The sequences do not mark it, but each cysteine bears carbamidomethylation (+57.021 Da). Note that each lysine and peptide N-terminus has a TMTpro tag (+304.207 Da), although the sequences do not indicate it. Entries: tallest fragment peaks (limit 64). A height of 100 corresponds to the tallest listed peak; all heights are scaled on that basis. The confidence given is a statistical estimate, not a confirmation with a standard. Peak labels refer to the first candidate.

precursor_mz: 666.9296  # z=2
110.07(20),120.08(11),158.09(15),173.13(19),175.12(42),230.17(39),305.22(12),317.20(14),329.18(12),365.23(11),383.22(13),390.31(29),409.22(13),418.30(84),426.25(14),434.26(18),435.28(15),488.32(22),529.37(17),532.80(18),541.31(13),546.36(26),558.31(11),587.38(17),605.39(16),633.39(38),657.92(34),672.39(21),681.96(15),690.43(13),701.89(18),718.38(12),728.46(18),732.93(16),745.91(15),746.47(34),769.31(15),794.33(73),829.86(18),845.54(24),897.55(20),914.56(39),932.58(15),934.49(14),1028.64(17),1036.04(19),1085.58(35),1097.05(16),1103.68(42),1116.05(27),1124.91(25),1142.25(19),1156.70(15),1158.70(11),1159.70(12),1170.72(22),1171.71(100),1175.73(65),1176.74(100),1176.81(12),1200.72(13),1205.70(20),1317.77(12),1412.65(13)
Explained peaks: 175.12 = y1 +R | 488.32 = y4 +SIL | 587.38 = y5 +V | 418.30 = b1 +I | 546.36 = b2 +Q | 633.39 = b3 +S | 746.47 = b4 +L | 845.54 = b5 +V | 932.58 = b6 +S | 158.09 = y1-NH3 | 897.55 = y8-H2O | 728.46 = b4-H2O | 914.56 = b6-H2O | 1028.64 = b7-NH3 | 390.31 = a1 | 605.39 = a3 | 657.92 = parent-H2O^2+ | 329.18 = internal QSL | 305.22 = intact tag
Peptide candidates:
1. IQSLVSILR | 99%
Formula: C54[13C]7H110N14[15N]2O16 | Mass error: -1.1 ppm | Matched intensity: 33% | Bond coverage: 7 of 8 | From protein: H(+)/Cl(-) exchange transporter 6 (CLCN6, P51797) | Location: 618-626 | Taxon: Homo sapiens | Neutral mass: 1331.845 Da | Stretches of unproven order: none

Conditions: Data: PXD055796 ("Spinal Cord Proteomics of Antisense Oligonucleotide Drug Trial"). In terms of species, the sample is from Homo sapiens. Conditions of this sample: run type: fraction series; material: spinal cord tissue; extract: high-pH reversed-phase peptide fraction; fraction: 43. Digest: trypsin. These are HCD spectra acquired on Orbitrap Astral.